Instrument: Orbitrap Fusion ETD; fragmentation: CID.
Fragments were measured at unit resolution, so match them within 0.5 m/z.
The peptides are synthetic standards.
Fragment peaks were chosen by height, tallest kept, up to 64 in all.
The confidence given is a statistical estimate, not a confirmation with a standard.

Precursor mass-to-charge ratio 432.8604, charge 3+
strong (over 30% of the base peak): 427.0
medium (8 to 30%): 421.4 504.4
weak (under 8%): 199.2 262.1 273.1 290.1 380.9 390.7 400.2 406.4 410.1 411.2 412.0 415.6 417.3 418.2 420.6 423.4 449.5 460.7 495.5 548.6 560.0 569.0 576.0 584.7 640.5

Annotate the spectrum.
- y3, 417.3
- y6++, 380.9
- y8++, 504.4
- y9++, 569.0
- y9-H2O++, 560.0
- prec-H2O+++, 427.0

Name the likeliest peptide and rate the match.
C(cam)ESC(cam)SQKLER, probability 99%

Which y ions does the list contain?
y3, y6, y8 and y9.

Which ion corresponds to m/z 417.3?
Ion: y3. m/z: 417.3. Corresponds to the last 3 residues (LER), charge 1+.